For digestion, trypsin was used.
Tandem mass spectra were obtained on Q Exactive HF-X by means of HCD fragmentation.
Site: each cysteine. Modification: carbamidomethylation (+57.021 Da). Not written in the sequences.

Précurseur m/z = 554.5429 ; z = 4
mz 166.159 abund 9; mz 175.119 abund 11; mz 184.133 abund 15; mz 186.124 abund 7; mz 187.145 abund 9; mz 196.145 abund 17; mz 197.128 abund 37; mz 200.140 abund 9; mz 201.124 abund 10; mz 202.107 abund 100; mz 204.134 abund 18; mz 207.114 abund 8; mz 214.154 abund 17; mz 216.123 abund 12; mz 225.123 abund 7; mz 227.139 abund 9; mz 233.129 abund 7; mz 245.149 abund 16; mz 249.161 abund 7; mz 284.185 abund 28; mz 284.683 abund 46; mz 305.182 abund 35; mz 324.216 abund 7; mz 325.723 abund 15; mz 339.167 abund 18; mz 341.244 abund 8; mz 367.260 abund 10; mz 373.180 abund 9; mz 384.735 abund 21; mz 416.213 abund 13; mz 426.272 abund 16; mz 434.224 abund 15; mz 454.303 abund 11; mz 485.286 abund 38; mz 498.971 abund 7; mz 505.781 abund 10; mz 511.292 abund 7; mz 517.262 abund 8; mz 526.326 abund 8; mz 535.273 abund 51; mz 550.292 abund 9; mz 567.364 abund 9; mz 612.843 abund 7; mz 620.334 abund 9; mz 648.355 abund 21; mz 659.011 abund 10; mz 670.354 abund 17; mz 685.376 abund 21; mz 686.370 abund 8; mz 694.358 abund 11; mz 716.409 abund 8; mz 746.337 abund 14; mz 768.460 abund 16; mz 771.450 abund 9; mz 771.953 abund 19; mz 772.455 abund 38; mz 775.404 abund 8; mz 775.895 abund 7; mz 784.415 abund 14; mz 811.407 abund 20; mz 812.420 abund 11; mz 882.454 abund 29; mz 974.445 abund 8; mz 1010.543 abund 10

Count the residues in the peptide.
19 residues in total.

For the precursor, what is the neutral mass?
(m/z − 1.00728) × 4 = 2214.142 Da.

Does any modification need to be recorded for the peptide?
No, there is none to report.

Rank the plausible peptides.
{"QIDYKDLDTLKAYITETGK": "secure"}

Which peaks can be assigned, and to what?
  204.134 y2 +GK
  305.182 y3 +T
  434.224 y4 +E
  535.273 y5 +T
  648.355 y6 +I
  811.407 y7 +Y
  882.454 y8 +A
  1010.543 y9 +K
  505.781 y9(2+)
  612.843 y11(2+) +TL
  670.354 y12(2+) +D
  620.334 y16(3+)
  784.415 b13(2+)
  186.124 y2-H2O
  416.213 y4-H2O
  517.262 y5-H2O
  225.123 b2-NH3
  339.167 b3-H2O
  746.337 b6-NH3
  373.180 b6-H2O(2+)
  974.445 b8-NH3
  694.358 b12-NH3(2+)
  775.404 b13-H2O(2+)
  775.895 b13-NH3(2+)
  214.154 a2
  550.292 p-NH3(4+)